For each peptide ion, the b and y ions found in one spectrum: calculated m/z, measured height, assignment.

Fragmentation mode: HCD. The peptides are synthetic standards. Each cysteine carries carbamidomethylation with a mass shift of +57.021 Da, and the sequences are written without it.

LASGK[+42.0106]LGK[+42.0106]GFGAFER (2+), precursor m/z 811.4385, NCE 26
	(175.119 7) "y1+"
	(185.128 6) "b2+"
	(272.160 3) "b3+"
	(304.162 6) "y2+"
	(329.182 2) "b4+"
	(451.230 12) "y3+"
	(499.287 25) "b5+"
	(522.267 6) "y4+"
	(562.298 1) "y10++"
	(579.289 23) "y5+"
	(612.372 12) "b6+"
	(647.351 8) "y11++"
	(669.393 3) "b7+"
	(675.862 9) "y12++"
	(719.378 24) "y13++"
	(726.357 11) "y6+"
	(754.896 8) "y14++"
	(783.378 60) "y7+"
	(839.499 9) "b8+"
	(896.520 3) "b9+"
	(953.484 16) "y8+"
	(1010.505 100) "y9+"
	(1043.588 5) "b10+"
	(1123.589 58) "y10+"
	(1171.647 3) "b12+"
	(1293.695 5) "y11+"
	(1350.716 7) "y12+"
	(1437.749 10) "y13+"

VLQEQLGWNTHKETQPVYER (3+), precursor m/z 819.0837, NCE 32
	(175.119 18) "y1+"
	(213.160 31) "b2+"
	(304.162 5) "y2+"
	(332.177 2) "y5++"
	(341.218 27) "b3+"
	(467.225 10) "y3+"
	(470.261 11) "b4+"
	(566.293 3) "y4+"
	(575.299 8) "y9++"
	(598.320 9) "b5+"
	(643.828 16) "y10++"
	(663.346 64) "y5+"
	(694.352 10) "y11++"
	(711.404 4) "b6+"
	(751.373 26) "y12++"
	(791.405 15) "y6+"
	(844.413 19) "y13++"
	(872.924 100) "y14++"
	(892.452 30) "y7+"
	(929.466 65) "y15++"
	(993.495 26) "y16++"
	(995.013 3) "b17++"
	(1021.495 41) "y8+"
	(1058.016 68) "y17++"
	(1122.046 32) "y18++"
	(1149.590 29) "y9+"
	(1178.588 6) "y19++"
	(1286.649 13) "y10+"
	(1387.696 7) "y11+"
	(1501.739 6) "y12+"
	(1687.819 1) "y13+"
	(1744.840 3) "y14+"

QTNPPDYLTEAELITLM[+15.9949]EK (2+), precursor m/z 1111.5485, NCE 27
	(230.114 7) "b2+"
	(344.156 5) "b3+"
	(423.191 5) "y3+"
	(536.275 4) "y4+"
	(637.323 11) "y5+"
	(750.407 4) "y6+"
	(863.491 2) "y7+"
	(939.974 100) "y16++"
	(992.533 4) "y8+"
	(996.995 12) "y17++"
	(1063.570 5) "y9+"
	(1192.613 4) "y10+"
	(1293.661 11) "y11+"
	(1406.745 5) "y12+"
	(1569.808 4) "y13+"
	(1781.888 7) "y15+"
	(1878.941 9) "y16+"

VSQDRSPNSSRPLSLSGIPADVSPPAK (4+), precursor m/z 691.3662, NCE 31
	(147.113 2) "y1+"
	(187.108 2) "b2+"
	(315.203 2) "y3+"
	(412.255 24) "y4+"
	(441.240 68) "y9++"
	(499.287 10) "y5+"
	(598.356 5) "y6+"
	(607.797 2) "b11++"
	(673.326 1) "b6+"
	(713.383 18) "y7+"
	(756.382 6) "b14++"
	(784.420 14) "y8+"
	(812.924 5) "b15++"
	(856.440 3) "b16++"
	(859.452 4) "y25+++"
	(881.473 57) "y9+"
	(884.950 100) "b17++"
	(888.463 4) "y26+++"
	(941.492 58) "b18++"
	(1083.051 2) "b21++"

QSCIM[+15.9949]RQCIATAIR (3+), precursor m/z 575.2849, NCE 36
	(175.119 55) "y1+"
	(216.098 9) "b2+"
	(288.203 4) "y2+"
	(359.240 16) "y3+"
	(396.678 3) "b6++"
	(460.288 44) "y4+"
	(531.325 100) "y5+"
	(544.803 35) "y9++"
	(618.321 32) "y10++"
	(644.409 32) "y6+"
	(674.863 9) "y11++"
	(754.878 10) "y12++"
	(798.394 10) "y13++"
	(804.440 21) "y7+"
	(932.498 12) "y8+"

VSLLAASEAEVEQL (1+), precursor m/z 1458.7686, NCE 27
	(260.160 4) "y2+"
	(300.192 2) "b3+"
	(389.203 4) "y3+"
	(413.276 2) "b4+"
	(484.313 10) "b5+"
	(488.271 3) "y4+"
	(555.350 20) "b6+"
	(617.314 2) "y5+"
	(642.382 9) "b7+"
	(688.351 5) "y6+"
	(771.425 36) "b8+"
	(817.394 5) "y7+"
	(842.462 45) "b9+"
	(904.426 6) "y8+"
	(971.504 100) "b10+"
	(975.463 8) "y9+"
	(1046.500 5) "y10+"
	(1070.573 59) "b11+"
	(1159.584 2) "y11+"
	(1199.615 30) "b12+"
	(1327.674 15) "b13+"

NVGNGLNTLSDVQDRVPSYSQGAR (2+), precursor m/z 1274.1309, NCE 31
	(731.873 100) "y13++"
	(865.416 40) "y8+"
	(964.485 20) "y9+"
	(1120.586 60) "y10+"
	(1462.740 20) "y13+"